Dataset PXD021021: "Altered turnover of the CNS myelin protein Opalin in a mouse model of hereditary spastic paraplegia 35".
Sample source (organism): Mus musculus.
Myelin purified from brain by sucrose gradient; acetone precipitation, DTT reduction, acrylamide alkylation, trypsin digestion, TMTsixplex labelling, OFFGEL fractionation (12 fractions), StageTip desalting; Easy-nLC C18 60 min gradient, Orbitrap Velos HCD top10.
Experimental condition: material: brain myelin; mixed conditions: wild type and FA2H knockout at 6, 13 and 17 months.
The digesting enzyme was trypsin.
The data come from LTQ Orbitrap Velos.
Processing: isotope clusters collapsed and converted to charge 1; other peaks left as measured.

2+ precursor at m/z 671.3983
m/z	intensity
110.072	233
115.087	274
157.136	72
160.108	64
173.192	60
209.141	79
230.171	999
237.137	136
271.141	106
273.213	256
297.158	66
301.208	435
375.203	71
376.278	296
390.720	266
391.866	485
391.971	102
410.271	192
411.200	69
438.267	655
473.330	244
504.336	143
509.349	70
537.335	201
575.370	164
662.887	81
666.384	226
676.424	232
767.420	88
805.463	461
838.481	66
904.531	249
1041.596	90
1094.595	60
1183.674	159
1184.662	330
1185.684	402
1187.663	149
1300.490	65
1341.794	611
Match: (tmt)-AHVETAQK(tmt)
Confidence: 0.99
Modifications: a TMT 6/10/11-plex tag on the N-terminus and a TMT 6/10/11-plex tag on K8; Bonds covered: 7 of 7; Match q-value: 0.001; Protein: Leucine-rich repeat-containing protein 57 (Lrrc57, Q9D1G5); Protein's organism: Mus musculus
Fragment ions: immonium H = 110.07 | int HV-28 = 209.14 | cleaved tag = 230.17 | int HV = 237.14 | a1 = 273.21 | b1 = 301.21 | y1 = 376.28 | a2 = 410.27 | b2 = 438.27 | y2 = 504.34 | a3 = 509.35 | b3 = 537.34 | y3 = 575.37 | p-17^2 = 662.89 | b4 = 666.38 | y4 = 676.42 | b5 = 767.42 | y5 = 805.46 | y6 = 904.53 | y7 = 1041.60 | p = 1341.79